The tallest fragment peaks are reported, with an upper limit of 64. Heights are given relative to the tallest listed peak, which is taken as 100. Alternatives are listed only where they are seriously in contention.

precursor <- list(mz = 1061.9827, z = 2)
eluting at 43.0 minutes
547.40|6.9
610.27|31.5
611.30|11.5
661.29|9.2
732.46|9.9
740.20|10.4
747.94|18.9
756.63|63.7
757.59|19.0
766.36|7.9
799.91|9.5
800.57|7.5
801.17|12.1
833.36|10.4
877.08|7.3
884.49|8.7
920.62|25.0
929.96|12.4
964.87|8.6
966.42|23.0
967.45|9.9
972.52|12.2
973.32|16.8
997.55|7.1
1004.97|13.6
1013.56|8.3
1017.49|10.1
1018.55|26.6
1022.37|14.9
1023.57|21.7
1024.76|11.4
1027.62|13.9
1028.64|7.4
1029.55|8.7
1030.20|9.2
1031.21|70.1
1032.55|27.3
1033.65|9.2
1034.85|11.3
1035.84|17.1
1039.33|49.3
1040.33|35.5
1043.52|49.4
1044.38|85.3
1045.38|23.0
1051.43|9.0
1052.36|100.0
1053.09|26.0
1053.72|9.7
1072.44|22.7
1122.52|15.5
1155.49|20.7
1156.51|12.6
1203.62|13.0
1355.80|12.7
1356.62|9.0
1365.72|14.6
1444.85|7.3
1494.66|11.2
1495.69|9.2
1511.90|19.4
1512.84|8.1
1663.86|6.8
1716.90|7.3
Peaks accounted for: 547.40 y5; 661.29 y6 +N; 732.46 y7 +A; 833.36 y8 +T; 920.62 y9 +S; 1051.43 y10 +M; 1122.52 y11 +A; 1365.72 y13 +DQ; 877.08 y17^2+; 1004.97 y20^2+ +NAA; 1072.44 b11; 1203.62 b12 +M; 1663.86 b17; 740.20 b8-18; 1444.85 b15-18; 1716.90 b18-18; 1053.09 precursor-18^2+
Proposed sequence: (carb)-ANAAQSTADQAMSTANSANQK (0.85)
Precursor error: +7.7 ppm; Backbone bonds with an ion: 11 of 20; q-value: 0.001; From protein: Lipoprotein (BAE27_07900, A0A1E7YZ59); Position in protein: 63-83; Protein's organism: Acidithiobacillus caldus; Precursor neutral mass: 2121.951 Da; Residues whose order the peaks leave open: N2-A4, Q5-A8, D9-Q10, A18-K21

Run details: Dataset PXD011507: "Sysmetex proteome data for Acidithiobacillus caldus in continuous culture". The specimen is from Acidithiobacillus caldus. Acetone-precipitated proteins dissolved in urea/thiourea, reduced with DTT, alkylated with iodoacetamide, digested with LysC then trypsin, desalted on STAGE tips; nano-LC with a 180 min gradient, Orbitrap MS/MS, positive mode, data-dependent acquisition. Digestion of the proteins employed trypsin. Instrument = LTQ Orbitrap Elite; fragmentation = CID. Expect fragment mass errors of up to 0.5 m/z.